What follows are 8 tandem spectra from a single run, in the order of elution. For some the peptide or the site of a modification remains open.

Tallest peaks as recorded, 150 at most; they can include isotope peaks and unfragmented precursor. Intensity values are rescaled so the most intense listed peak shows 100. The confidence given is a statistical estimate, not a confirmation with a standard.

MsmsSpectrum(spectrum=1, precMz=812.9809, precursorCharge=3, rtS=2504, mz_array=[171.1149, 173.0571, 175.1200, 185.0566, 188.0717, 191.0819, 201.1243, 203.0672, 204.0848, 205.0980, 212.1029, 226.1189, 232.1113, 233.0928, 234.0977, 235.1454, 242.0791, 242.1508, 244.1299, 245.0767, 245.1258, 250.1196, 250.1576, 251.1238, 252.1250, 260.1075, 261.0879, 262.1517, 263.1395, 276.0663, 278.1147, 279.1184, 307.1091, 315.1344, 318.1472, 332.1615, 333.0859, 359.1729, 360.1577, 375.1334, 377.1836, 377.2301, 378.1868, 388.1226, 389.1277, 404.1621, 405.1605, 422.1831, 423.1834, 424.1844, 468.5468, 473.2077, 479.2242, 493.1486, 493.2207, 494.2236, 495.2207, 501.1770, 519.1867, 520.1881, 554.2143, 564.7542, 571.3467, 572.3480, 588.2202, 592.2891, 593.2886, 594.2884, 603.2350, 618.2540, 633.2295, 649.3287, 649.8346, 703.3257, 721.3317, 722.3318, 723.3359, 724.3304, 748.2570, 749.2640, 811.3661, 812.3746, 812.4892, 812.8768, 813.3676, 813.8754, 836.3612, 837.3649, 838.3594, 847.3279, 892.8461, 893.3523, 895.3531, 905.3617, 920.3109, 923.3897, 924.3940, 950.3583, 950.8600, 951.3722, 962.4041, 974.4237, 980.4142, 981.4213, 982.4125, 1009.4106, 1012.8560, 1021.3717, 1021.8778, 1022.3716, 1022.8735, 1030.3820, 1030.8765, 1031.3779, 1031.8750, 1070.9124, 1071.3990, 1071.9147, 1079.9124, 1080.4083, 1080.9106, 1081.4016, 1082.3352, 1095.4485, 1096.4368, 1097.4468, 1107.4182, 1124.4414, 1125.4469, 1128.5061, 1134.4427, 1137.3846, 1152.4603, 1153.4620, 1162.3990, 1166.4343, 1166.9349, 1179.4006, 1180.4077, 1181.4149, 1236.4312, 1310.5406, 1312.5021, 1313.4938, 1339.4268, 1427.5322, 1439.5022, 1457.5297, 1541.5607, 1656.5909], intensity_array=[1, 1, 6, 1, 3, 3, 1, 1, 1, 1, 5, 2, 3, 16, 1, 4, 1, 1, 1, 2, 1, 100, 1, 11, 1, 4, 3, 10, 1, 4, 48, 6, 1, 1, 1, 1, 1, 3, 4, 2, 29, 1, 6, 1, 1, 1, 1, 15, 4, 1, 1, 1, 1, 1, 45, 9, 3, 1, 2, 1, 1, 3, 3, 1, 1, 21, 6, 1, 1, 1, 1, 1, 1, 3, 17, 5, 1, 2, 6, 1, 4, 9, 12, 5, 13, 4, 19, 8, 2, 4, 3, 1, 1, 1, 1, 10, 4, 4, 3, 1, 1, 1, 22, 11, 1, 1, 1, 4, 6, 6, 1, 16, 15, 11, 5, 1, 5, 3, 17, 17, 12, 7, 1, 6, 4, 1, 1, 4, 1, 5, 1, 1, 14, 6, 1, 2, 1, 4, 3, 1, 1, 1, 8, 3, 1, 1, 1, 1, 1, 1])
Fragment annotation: y1 +R 175.12, y2 +S 262.15, y3 +C(cam) 422.18, y4 +A 493.22, y5 +V 592.29, y6 +E 721.33, y7 +D 836.36, y8 +S 923.39, y9 +G 980.41, y10 +D 1095.45, y11 +G 1152.46, y12 +C(cam) 1312.50, y13 +D 1427.53, y14 +N 1541.56, y15 +D 1656.59, y16^2 +K 892.85, y17^2 +D 950.36, y18^2 +C(cam) 1030.38, y19^2 +V 1079.91, b2 +NY 278.11, b3 +V 377.18, b8 1009.41, b9 +D 1124.44, y2-NH3 245.13, y3-NH3 405.16, y6-H2O 703.33, y9-H2O 962.40, y11-H2O 1134.44, y18-H2O^2 1021.37, y19-H2O^2 1070.91, y19-NH3^2 1071.40, b2-H2O 260.11, b2-NH3 261.09, b3-H2O 359.17, b3-NH3 360.16, b9-NH3 1107.42, b9-NH3^2 554.21, b12-NH3 1439.50, a2 250.12, a9 1096.44, internal VA 171.11, internal GD 173.06, internal SD-H2O 185.06, internal SD 203.07, internal YV-CO 235.15, internal DK 244.13, internal DE 245.08, internal YV 263.14, internal C(cam)D 276.07, internal DC(cam)G 333.09, internal VC(cam)D 375.13, internal C(cam)DK 404.16, internal C(cam)DKD 519.19, a2 M+1 251.12, a2 M+2 252.13, b2 M+1 279.12, b3 M+1 378.19, y3 M+1 423.18, y3 M+2 424.18, y4 M+1 494.22, internal C(cam)DKD M+1 520.19, y5 M+1 593.29, y5 M+2 594.29, y6 M+1 722.33, y6 M+2 723.34, y7 M+1 837.36, y16^2 M+1 893.35, y8 M+1 924.39, y17^2 M+1 950.86, y9 M+1 981.42, y18-H2O^2 M+1 1021.88, y18-H2O^2 M+2 1022.37, y18-H2O^2 M+3 1022.87, y18^2 M+1 1030.88, y18^2 M+2 1031.38, y18^2 M+3 1031.88, y19^2 M+1 1080.41, y19^2 M+2 1080.91, a9 M+1 1097.45, b9 M+1 1125.45, y11 M+1 1153.46
Rank 1: NYVC(cam)DKDNDC(cam)GDGSDEVAC(cam)SR selected as M+1 99%
PTMs: carbamidomethylation on C4, carbamidomethylation on C10 and carbamidomethylation on C19
Formula: C92H142N30O42S3
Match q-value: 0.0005

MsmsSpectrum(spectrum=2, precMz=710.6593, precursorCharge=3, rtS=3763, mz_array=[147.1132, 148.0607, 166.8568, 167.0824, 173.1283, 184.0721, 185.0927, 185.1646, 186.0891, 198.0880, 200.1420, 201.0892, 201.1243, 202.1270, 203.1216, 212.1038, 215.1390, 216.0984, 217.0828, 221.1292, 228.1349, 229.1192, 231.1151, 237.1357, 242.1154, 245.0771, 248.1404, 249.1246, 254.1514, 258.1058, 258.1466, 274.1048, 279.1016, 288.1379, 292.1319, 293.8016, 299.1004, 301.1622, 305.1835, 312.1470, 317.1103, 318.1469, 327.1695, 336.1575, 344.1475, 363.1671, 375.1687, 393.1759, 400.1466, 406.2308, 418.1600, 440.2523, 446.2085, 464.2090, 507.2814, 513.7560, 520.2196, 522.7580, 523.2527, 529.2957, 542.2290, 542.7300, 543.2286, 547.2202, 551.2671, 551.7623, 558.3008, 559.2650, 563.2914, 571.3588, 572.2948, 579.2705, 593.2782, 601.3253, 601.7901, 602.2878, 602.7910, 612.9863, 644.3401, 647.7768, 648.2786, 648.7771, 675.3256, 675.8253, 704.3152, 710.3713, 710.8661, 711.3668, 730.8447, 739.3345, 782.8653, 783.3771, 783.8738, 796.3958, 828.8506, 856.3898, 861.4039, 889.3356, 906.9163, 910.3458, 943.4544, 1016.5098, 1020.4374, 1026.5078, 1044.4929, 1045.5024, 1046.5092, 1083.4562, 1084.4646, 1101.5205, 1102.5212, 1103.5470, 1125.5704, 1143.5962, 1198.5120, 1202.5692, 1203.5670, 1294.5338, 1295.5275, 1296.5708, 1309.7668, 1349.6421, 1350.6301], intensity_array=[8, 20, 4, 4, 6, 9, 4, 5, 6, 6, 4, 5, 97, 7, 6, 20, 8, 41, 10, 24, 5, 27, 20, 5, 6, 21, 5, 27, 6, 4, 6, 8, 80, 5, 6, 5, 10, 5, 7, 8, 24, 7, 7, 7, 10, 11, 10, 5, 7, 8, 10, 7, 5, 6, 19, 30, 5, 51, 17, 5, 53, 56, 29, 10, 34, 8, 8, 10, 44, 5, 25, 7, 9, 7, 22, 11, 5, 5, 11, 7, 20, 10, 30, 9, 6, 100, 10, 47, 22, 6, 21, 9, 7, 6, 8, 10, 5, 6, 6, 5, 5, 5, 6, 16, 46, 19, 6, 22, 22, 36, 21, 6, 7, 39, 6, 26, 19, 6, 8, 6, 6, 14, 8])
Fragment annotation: y1 +K 147.11, y3 +GT 305.18, y4 +T 406.23, y5 +T 507.28, y6 +H 644.34, y10 1044.49, y10^2 522.76, y11 +G 1101.52, y11^2 551.27, y12 +T 1202.57, y12^2 601.79, y13 +F 1349.64, y13^2 675.33, y15^2 +SQ 782.87, y16^2 +F 856.39, y17^2 +T 906.92, b4 317.11, b5 +T 418.16, y10-H2O 1026.51, y10-H2O^2 513.76, y12-NH3^2 593.28, y14-NH3^2 730.84, b3-H2O 184.07, b4-H2O 299.10, b5-H2O 400.15, b6-H2O 547.22, b9-NH3 910.35, precursor-H2O^3 704.32, internal GPS 242.12, internal GDT 274.10, internal TFS-H2O 318.15, internal TFS 336.16, internal FSQ 363.17, y12^2 M+1 602.29, y12^2 M+2 602.79, y13^2 M+1 675.83, y10 M+1 1045.50, y10 M+2 1046.51, y11 M+1 1102.52, y12 M+1 1203.57
Rank 1: GSGDTFSQFTGPSTDHTTGTK selected as M+1 99%
PTMs: none
Formula: C89H133N25O36
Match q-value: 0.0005

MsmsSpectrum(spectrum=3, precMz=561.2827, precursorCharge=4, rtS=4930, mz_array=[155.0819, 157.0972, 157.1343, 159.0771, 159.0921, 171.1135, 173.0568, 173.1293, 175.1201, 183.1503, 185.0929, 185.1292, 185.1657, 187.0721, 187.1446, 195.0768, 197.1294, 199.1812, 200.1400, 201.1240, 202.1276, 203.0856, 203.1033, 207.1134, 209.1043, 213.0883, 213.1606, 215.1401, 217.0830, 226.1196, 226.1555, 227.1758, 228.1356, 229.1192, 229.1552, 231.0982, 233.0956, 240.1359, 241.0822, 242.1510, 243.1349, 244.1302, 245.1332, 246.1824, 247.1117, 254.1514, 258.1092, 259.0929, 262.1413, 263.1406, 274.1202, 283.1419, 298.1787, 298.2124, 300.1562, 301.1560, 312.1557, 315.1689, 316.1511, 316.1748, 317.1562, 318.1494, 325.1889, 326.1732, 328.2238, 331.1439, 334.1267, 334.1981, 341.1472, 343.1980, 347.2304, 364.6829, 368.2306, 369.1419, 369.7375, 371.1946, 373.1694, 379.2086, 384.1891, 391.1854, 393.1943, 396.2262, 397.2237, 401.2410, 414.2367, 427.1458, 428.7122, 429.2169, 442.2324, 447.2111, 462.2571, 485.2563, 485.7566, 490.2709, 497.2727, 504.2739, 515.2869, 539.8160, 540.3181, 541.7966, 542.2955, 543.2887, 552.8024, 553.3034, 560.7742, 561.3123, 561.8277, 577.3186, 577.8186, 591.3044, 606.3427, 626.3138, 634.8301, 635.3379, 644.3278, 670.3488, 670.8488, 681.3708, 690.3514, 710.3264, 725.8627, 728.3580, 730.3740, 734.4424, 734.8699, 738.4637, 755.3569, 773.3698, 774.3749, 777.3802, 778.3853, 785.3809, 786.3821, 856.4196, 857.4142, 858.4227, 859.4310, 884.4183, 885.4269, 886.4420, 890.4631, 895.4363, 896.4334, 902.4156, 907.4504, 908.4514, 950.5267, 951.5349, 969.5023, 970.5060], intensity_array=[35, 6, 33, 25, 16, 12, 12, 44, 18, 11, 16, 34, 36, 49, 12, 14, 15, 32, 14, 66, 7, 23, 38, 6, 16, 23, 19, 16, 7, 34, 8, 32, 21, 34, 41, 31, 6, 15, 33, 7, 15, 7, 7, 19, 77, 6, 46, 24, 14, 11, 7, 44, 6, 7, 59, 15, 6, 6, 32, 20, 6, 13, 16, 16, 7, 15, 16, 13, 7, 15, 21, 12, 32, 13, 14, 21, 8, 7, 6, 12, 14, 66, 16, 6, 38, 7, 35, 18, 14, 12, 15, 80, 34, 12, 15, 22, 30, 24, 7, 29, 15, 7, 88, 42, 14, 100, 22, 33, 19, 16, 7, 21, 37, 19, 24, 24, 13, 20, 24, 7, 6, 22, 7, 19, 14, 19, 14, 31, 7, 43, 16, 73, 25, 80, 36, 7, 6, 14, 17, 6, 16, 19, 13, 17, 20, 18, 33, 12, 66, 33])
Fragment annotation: y2 +VK 246.18, y3 +T 347.23, y4 +D 462.26, y5 +E 591.30, y6 +H 728.36, y6^2 364.68, y7 +G 785.38, y7^2 393.19, y8 +A 856.42, y8^2 428.71, y9 +L 969.50, y9^2 485.26, y10^2 +I 541.80, y11^2 +A 577.32, y12^2 +D 634.83, y13^2 +A 670.35, y14^2 +E 734.87, y19^3 690.35, b2 +GD 173.06, b4 +KI 414.24, b5 +T 515.29, b6 +E 644.33, b7 +E 773.37, b8 +E 902.42, y2-NH3 229.16, y7-H2O^2 384.19, y14-H2O^2 725.86, b3-H2O 283.14, b4-H2O 396.23, b5-H2O 497.27, b6-H2O 626.31, b7-H2O 755.36, internal LAG 242.15, internal ADA 258.11, internal AIL 298.21, internal DAI 300.16, internal DTV 316.15, internal ADAI 371.19, internal LAGH 379.21, internal DTV M+1 317.16, y8^2 M+1 429.22, y9^2 M+1 485.76, y10^2 M+1 542.30, y11^2 M+1 577.82, y13^2 M+1 670.85, b7 M+1 774.37, y7 M+1 786.38, y9 M+1 970.51
Rank 1: GDKITEEEADAILAGHEDTVK selected as M+1 99%
PTMs: none
Formula: C94H153N25O38
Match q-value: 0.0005

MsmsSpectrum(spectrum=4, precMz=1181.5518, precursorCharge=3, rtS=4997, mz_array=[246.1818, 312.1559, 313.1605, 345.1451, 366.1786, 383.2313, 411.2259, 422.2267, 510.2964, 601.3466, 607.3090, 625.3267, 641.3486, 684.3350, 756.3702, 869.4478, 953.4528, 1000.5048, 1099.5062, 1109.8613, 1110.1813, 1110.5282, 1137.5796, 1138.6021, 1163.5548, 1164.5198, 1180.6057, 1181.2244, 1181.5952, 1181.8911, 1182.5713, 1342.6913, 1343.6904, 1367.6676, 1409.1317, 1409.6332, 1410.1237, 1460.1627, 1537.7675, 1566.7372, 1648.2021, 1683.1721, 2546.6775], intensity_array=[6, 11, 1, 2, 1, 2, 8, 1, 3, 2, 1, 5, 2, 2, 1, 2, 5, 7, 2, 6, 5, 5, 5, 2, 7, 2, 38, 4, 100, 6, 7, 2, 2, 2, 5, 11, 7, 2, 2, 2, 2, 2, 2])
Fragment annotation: y2 +VK 246.18, y12 1367.67, y12^2 684.34, y24^2 1409.13, b3 +DVP 312.16, b4 +V 411.23, b6 +DV 625.33, b6-H2O 607.31, a4 383.23, internal PVDVV 510.30, b3 M+1 313.16, y24^2 M+1 1409.63, y24^2 M+2 1410.12
Rank 1: DVPVDVVPNKDGTYSC(cam)YYTPEDEGRHSVDVK selected as M+2 35% / DVPVDVVPN(deam)KDGTYSC(cam)YYTPEDEGRHSVDVK selected as M+1 25%
The 1 Da shift has two readings: isotope or deamidation.

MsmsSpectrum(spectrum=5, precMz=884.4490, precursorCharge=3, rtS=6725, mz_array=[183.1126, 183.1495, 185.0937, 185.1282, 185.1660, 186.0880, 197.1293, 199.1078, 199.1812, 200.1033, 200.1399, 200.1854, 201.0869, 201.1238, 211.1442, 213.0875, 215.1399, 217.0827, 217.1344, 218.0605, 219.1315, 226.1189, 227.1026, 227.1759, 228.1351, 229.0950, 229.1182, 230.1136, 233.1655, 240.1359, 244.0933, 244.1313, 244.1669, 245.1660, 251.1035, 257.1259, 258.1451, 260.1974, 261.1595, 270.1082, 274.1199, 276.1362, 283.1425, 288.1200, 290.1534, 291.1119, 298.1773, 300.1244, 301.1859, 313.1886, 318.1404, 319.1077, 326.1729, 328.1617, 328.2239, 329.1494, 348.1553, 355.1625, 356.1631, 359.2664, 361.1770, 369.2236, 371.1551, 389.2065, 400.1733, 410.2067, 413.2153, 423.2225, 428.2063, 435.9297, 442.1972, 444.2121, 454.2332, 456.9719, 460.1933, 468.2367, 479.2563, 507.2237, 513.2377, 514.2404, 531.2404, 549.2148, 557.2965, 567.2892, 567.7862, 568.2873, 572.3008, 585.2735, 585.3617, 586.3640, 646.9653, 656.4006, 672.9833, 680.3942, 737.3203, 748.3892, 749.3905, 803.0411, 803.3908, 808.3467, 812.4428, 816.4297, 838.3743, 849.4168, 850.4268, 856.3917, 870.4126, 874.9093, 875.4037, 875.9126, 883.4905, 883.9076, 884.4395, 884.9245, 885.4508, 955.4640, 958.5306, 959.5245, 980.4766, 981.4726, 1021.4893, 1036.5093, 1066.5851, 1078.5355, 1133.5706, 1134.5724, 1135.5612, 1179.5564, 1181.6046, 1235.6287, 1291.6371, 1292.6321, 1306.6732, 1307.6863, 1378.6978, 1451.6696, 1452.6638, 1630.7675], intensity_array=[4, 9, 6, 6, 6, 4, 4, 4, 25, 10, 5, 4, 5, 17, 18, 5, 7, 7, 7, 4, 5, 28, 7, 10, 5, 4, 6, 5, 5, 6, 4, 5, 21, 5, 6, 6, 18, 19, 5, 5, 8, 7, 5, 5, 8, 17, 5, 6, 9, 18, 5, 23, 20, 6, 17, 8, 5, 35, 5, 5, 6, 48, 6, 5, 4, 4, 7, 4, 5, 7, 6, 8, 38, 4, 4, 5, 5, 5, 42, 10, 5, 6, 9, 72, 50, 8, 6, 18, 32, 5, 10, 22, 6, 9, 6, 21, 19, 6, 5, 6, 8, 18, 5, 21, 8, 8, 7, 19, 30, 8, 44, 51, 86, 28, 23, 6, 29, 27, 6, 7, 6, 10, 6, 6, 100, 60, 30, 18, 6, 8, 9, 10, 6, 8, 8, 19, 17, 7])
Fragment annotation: y2 +LK 260.20, y3 +V 359.27, y5 +PE 585.36, y6 +A 656.40, y7 +C(cam) 816.43, y9 +GY 1036.51, y10 +P 1133.57, y10^2 567.29, y12 +GT 1291.64, y13 +C(cam) 1451.67, b2 +IL 227.18, b6 680.39, a2 199.18, internal C(cam)GT 319.11, internal PEV 326.17, internal PQE 355.16, internal TSTV 389.21, internal PQEV 454.23, internal PGYC(cam)A 549.21, internal PQEVM 585.27, a2 M+1 200.19, internal PQE M+1 356.16, y10^2 M+1 567.79, y10^2 M+2 568.29, y5 M+1 586.36, y10 M+1 1134.57, y12 M+1 1292.63, y13 M+1 1452.66
Rank 1: ILPQEVMTSTVC(cam)GTPGYC(cam)APEVLK selected as M+1 90%
PTMs: carbamidomethylation on C12 and carbamidomethylation on C18
Formula: C115H188N28O37S3
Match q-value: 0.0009

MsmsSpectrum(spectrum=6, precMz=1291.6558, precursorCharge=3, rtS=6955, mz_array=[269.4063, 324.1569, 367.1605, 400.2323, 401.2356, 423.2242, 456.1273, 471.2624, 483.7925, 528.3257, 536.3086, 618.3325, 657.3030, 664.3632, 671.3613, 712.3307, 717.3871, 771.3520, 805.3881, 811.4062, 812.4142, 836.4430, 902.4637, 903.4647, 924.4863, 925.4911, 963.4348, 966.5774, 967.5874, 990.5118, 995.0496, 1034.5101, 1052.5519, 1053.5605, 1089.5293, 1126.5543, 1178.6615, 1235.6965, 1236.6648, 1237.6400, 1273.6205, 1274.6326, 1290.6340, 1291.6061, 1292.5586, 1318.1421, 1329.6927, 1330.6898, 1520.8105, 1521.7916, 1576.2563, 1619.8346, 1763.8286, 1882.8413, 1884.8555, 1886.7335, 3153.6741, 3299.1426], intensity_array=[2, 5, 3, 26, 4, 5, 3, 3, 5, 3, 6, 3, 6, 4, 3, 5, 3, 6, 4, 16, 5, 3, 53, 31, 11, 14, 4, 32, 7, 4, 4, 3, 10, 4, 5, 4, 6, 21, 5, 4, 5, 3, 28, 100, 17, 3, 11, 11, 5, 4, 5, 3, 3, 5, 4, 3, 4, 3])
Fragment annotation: y4 400.23, y5 +K 528.33, y9 966.58, y9^2 483.79, y11 +PD 1178.66, y12 +G 1235.70, y15 +ADV 1520.81, b14^2 771.35, internal GPDP 367.16, y4 M+1 401.24, y9 M+1 967.59
Rank 1: IDITFN(deam)DGDNVQHAINDPTAVVADVGPDPEVLKPGAR selected as M+2 25% / IDITFNDGDN(deam)VQHAINDPTAVVADVGPDPEVLKPGAR selected as M+2 20% / IDITFNDGDNVQ(deam)HAINDPTAVVADVGPDPEVLKPGAR selected as M+2 5% / IDITFNDGDNVQHAINDPTAVVADVGPDPEVLKPGAR selected as M+3 5%
The 1 Da shift has two readings: isotope or deamidation.

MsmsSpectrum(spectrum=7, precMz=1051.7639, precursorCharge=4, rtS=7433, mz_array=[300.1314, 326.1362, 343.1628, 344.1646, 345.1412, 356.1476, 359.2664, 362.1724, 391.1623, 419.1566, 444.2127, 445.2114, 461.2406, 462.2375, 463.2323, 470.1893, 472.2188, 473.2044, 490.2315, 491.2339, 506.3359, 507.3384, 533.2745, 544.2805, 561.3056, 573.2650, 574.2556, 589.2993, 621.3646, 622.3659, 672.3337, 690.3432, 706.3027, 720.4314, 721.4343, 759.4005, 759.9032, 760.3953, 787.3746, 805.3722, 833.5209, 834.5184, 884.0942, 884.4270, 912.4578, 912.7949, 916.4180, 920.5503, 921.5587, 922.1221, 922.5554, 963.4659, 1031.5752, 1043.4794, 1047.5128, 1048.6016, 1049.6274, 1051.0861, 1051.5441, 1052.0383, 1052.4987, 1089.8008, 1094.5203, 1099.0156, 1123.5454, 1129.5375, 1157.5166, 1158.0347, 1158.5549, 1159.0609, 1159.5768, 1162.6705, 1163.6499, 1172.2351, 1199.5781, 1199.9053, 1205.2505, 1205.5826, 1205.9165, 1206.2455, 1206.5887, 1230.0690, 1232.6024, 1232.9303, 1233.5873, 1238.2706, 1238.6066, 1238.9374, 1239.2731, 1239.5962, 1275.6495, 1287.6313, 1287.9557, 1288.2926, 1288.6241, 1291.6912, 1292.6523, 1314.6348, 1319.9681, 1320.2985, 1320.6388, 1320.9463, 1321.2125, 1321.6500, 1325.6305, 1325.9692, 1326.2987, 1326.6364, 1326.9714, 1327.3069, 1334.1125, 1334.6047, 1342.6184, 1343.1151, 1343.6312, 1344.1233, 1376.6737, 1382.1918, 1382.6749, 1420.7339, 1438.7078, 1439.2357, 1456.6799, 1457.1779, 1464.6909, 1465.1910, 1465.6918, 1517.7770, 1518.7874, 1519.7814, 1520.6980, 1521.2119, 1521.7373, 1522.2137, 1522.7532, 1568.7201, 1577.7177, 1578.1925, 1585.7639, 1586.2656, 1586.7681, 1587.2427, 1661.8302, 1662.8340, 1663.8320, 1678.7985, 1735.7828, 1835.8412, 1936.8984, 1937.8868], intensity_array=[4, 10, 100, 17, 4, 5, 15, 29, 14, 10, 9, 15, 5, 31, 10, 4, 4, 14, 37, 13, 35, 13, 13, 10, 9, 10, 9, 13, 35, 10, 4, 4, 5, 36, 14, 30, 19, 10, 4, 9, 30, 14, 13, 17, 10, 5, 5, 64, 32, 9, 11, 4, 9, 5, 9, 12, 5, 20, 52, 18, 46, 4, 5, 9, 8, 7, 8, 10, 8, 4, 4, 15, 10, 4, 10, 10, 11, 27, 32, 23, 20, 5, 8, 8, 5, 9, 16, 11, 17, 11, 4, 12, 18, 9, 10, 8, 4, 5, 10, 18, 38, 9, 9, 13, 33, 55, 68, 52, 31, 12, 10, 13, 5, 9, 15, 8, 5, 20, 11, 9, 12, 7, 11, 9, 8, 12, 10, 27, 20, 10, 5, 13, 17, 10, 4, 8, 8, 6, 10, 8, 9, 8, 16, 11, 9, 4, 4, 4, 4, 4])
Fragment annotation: y3 +LVK 359.27, y4 +F 506.34, y5 +D 621.36, y6 +V 720.43, y7 +L 833.52, y8 +S 920.55, y9 +Q 1048.60, y10 +N 1162.67, y11 +E 1291.69, y12 +E 1420.73, y13 +P 1517.78, y13^2 759.40, y15 +GS 1661.83, y17 +C(cam)D 1936.90, y25^2 1464.69, y27^2 +EL 1585.76, y31^3 1205.25, y32^3 +V 1238.27, y34^3 +DF 1325.63, b3 +VQD 343.16, b4 +F 490.23, b5 +V 589.30, b6 +T 690.34, b23^2 1343.12, b26^2 +PEE 1520.70, b27^2 +N 1577.72, y9-NH3 1031.58, b3-NH3 326.14, b4-H2O 472.22, b4-NH3 473.20, b6-H2O 672.33, b8-NH3 916.42, b23-H2O^2 1334.11, b27-H2O^2 1568.72, a4 462.24, a5 561.31, internal TEN 345.14, internal PEE 356.15, internal DFV 362.17, internal QDF 391.16, internal VTEN 444.21, internal PEEN 470.19, b3 M+1 344.16, b4 M+1 491.23, y4 M+1 507.34, y5 M+1 622.37, y6 M+1 721.43, y13^2 M+1 759.90, y7 M+1 834.52, y8 M+1 921.56, y8 M+2 922.56, y31^3 M+1 1205.58, y31^3 M+2 1205.92, y31^3 M+3 1206.25, y32^3 M+1 1238.61, y32^3 M+2 1238.94, y32^3 M+3 1239.27, y34^3 M+1 1325.97, y34^3 M+2 1326.30, y34^3 M+3 1326.64, b23-H2O^2 M+1 1334.60, y25^2 M+1 1465.19, y25^2 M+2 1465.69, y13 M+1 1518.79, y13 M+2 1519.78, b26^2 M+1 1521.21, y27^2 M+1 1586.27, y27^2 M+2 1586.77, y15 M+1 1662.83, y15 M+2 1663.83, y17 M+1 1937.89
Rank 1: VQDFVTENVELC(cam)QPDKIHIC(cam)DGSPEENQSLVDFLVK selected as M+2 95%
PTMs: carbamidomethylation on C12 and carbamidomethylation on C20
Formula: C182H285N47O63S2
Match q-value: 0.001

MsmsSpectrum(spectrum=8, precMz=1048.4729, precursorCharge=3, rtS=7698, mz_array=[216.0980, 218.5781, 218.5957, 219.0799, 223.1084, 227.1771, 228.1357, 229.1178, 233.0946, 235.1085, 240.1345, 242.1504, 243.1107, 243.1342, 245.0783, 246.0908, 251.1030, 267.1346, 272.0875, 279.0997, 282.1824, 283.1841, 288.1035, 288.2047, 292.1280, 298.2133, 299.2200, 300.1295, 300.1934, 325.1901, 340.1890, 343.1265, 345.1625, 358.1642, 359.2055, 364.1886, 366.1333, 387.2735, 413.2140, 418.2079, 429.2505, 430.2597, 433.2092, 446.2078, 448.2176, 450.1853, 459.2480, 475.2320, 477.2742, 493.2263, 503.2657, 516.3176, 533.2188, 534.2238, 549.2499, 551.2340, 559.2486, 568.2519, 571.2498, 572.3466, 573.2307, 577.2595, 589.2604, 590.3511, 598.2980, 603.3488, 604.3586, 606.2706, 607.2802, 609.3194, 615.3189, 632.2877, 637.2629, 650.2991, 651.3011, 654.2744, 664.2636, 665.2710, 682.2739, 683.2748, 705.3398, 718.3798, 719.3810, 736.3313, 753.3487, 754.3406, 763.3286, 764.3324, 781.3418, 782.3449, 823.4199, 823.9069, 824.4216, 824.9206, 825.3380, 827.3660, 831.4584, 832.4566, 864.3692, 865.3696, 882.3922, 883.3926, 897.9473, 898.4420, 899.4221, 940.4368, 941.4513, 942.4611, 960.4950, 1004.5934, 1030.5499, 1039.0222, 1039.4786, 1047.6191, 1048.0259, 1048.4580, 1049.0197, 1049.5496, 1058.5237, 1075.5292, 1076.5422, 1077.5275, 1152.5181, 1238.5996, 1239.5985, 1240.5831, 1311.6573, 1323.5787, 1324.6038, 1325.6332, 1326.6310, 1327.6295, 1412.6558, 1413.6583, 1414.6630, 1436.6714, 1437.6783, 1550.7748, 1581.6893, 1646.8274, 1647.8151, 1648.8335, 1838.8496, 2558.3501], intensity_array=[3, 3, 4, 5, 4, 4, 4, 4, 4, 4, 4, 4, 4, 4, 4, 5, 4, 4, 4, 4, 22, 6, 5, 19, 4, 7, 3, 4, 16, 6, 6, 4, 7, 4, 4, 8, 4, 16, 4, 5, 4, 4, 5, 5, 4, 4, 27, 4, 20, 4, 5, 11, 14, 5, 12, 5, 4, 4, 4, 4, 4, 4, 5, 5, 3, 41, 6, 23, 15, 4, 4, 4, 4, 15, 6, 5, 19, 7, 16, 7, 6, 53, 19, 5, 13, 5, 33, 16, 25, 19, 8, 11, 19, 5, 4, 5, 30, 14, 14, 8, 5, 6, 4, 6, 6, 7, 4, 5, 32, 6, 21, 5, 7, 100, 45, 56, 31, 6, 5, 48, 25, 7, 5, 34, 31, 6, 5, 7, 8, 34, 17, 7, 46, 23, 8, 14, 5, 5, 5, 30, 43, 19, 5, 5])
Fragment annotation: y2 +IR 288.20, y3 +V 387.27, y4 +E 516.32, y5 +S 603.35, y6 +D 718.38, y7 +L 831.46, y8 +E 960.50, y9 +D 1075.53, y10 +Y 1238.60, y11 +S 1325.63, y12 +S 1412.66, b3 +SIY 364.19, b5 +SF 598.30, b7 +DN 827.37, b8 +L 940.44, y9-NH3 1058.52, y15-H2O^2 864.37, b4-H2O 433.21, b15-H2O 1581.69, internal NNA 300.13, internal DEL 358.16, internal SYD 366.13, internal LNNA 413.21, y6 M+1 719.38, y7 M+1 832.46, y10 M+1 1239.60, y11 M+1 1326.63, y11 M+2 1327.63, y12 M+1 1413.66, y12 M+2 1414.66
Rank 1: SIYSFDNLNNAASDSMSSYDELDSEVIR selected as M+1 95%
PTMs: none
Formula: C132H200N34O53S
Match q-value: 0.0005

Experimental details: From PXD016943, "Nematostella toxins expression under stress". Origin (species): Nematostella vectensis. Conditions of this sample: material: whole polyps (3 females pooled); strain: North Carolina population; treatment: control (20 °C, normal conditions). The peptides result from digestion with trypsin. Fragmentation by HCD; spectra measured on Q Exactive.